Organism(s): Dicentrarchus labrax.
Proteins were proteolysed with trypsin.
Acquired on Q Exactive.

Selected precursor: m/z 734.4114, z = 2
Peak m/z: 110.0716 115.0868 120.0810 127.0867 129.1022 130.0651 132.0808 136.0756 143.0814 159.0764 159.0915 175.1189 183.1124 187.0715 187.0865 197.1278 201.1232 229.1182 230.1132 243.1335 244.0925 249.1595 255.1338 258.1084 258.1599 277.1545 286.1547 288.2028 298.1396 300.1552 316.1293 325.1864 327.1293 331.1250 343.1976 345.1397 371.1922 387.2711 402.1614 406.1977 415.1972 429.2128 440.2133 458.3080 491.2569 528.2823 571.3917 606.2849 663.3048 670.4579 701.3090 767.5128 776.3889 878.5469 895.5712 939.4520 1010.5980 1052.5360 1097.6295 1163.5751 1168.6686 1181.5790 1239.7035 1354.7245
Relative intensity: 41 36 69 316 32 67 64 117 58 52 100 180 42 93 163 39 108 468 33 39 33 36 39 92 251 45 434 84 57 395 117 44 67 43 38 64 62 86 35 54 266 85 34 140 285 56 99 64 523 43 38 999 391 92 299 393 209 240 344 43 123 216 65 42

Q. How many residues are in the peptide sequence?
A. 14 amino acid residues.

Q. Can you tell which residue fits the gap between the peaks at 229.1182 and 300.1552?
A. The gap comes to 71.0370. The residue that fits is alanine (A), residue mass 71.0371.

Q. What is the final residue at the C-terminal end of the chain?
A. The residue is arginine (R).

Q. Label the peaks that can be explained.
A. 175.1189 is y1 +R | 288.2028 is y2 +L | 387.2711 is y3 +V | 458.3080 is y4 +A | 571.3917 is y5 +L | 670.4579 is y6 +V | 767.5128 is y7 +P | 895.5712 is y8 +Q | 1010.5980 is y9 +D | 1097.6295 is y10 +S | 1168.6686 is y11 +A | 1239.7035 is y12 +A | 1354.7245 is y13 +D | 229.1182 is b2 +ID | 300.1552 is b3 +A | 371.1922 is b4 +A | 701.3090 is b7 +SDQ | 878.5469 is y8-NH3 | 440.2133 is b5-H2O | 201.1232 is a2 | 343.1976 is a4 | 115.0868 is internal AA-CO | 143.0814 is internal AA | 159.0764 is internal AS | 187.0715 is internal DA | 197.1278 is internal PV | 230.1132 is internal AAS | 244.0925 is internal DQ | 258.1084 is internal DAA | 325.1864 is internal QPV | 331.1250 is internal SDQ | 345.1397 is internal DAAS | 402.1614 is internal ASDQ

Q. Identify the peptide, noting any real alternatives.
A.
* IDAASDQPVLAVLR | 0.99
Looks chimeric with: VWELYIGDTQSR/2 at m/z 733.87, with 286.1547 is b2 | 415.1972 is b3 | 491.2569 is y4 | 528.2823 is b4 | 606.2849 is y5 | 663.3048 is y6 | 776.3889 is y7 | 939.4520 is y8 | 1052.5360 is y9 | 1181.5790 is y10